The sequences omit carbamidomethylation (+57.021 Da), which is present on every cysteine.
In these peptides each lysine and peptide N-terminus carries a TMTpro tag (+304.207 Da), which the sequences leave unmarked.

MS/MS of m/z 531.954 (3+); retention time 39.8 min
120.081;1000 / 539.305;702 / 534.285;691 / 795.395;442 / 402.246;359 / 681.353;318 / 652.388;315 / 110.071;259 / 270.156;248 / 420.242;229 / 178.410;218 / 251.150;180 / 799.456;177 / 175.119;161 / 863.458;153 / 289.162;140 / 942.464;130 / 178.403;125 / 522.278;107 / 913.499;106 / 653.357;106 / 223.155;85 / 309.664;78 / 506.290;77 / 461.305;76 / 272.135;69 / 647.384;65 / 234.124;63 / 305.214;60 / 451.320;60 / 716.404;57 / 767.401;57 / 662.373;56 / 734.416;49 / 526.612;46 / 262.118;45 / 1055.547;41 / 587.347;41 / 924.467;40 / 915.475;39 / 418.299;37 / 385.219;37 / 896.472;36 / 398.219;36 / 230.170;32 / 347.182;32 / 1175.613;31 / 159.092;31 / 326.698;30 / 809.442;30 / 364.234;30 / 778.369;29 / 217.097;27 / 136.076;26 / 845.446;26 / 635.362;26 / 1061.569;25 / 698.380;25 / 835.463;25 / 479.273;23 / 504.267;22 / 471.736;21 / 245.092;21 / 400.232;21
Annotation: y1 175.119, y2 289.162, y3 402.246, y4 539.305, y4++ 270.156, y5 652.388, y5++ 326.698, y6 799.456, y6++ 400.232, y7 913.499, b1 420.242, b2 534.285, b3 681.353, b4 795.395, b5 942.464, b6 1055.547, y2-NH3 272.135, y3-NH3 385.219, y4-NH3 522.278, y5-NH3 635.362, y7-NH3 896.472, b4-NH3 778.369, a2 506.290, a4 767.401, int. LH-CO 223.155, int. NF-CO 234.124, int. LH 251.150, int. NF 262.118, int. LHL 364.234, int. FLH 398.219, imm H 110.071, imm F 120.081, tag ion 305.214
ID: DNFNFLHLNR
Confidence: confident, 99%
Also possible: -
Mods: only the fixed ones
Theoretical neutral mass: 1592.8384 Da
Share of listed intensity explained: 79%
Observed mass: 1592.840 Da
Stretches of unproven order: none

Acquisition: The biological material was derived from Homo sapiens. The study tests whether degrading MDM2 (KTX-049, KT-253) activates p53 more potently than inhibiting it (DS-3032) in Merkel cell carcinoma. In this dataset, virus-positive MCC cell lines MKL-1 and WaGa were treated in triplicate with DMSO, KTX-049 or DS-3032 for 1 or 24 h. Their proteomes were profiled by TMT multiplexing, with each run being one fraction of a cell-line plex. The digestion used trypsin. Mass spectrometer: Orbitrap Fusion Lumos. Fragmentation method: HCD.